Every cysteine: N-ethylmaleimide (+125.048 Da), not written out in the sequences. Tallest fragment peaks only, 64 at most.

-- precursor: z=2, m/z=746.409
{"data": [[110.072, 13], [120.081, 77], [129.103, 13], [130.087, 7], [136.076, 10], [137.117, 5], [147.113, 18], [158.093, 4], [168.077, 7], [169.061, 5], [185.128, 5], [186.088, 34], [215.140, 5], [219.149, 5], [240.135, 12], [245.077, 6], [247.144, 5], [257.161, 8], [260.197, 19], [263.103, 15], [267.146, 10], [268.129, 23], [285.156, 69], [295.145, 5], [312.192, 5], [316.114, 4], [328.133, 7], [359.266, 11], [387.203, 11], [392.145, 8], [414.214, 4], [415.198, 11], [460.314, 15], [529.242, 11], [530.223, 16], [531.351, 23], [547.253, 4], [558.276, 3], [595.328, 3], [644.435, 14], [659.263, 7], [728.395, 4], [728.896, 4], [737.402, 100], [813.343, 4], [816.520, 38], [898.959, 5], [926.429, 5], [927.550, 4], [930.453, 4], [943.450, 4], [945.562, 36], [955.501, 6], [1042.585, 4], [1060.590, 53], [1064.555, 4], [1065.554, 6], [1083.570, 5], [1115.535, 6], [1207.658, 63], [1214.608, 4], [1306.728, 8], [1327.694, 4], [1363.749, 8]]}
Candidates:
* QGVFDEATIATVLK, near certain
Modifications: none
Chemical formula: C67H110N16O22
Source protein: non-specific serine/threonine protein kinase (fray, A0A126GUV7)
Neutral mass: 1490.803 Da
Residues whose order the peaks leave open: A7-T8
Peak labels:
| m/z | ion |
|---|---|
| 147.11 | y1 |
| 260.20 | y2 |
| 359.27 | y3 |
| 460.31 | y4 |
| 531.35 | y5 |
| 644.44 | y6 |
| 816.52 | y8 |
| 945.56 | y9 |
| 1060.59 | y10 |
| 1207.66 | y11 |
| 1306.73 | y12 |
| 1363.75 | y13 |
| 186.09 | b2 |
| 285.16 | b3 |
| 547.25 | b5 |
| 129.10 | y1-H2O |
| 130.09 | y1-NH3 |
| 927.55 | y9-H2O |
| 1042.59 | y10-H2O |
| 595.33 | y11-H2O++ |
| 168.08 | b2-H2O |
| 169.06 | b2-NH3 |
| 267.15 | b3-H2O |
| 268.13 | b3-NH3 |
| 414.21 | b4-H2O |
| 415.20 | b4-NH3 |
| 529.24 | b5-H2O |
| 530.22 | b5-NH3 |
| 659.26 | b6-NH3 |
| 943.45 | b9-H2O |
| 1115.54 | b11-H2O |
| 1214.61 | b12-H2O |
| 1327.69 | b13-H2O |
| 158.09 | a2 |
| 257.16 | a3 |
| 737.40 | p-H2O++ |
| 185.13 | int(IA) |
| 215.14 | int(TI) |
| 219.15 | int(VF-CO) |
| 245.08 | int(DE) |
| 247.14 | int(VF) |
| 263.10 | int(FD) |
| 316.11 | int(DEA) |
| 392.15 | int(FDE) |
| 120.08 | imm(F) |

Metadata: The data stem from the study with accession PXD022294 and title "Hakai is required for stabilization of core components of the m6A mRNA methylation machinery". The biological material was derived from Drosophila melanogaster. Protein cleavage by trypsin. Setup: Q Exactive Plus, HCD.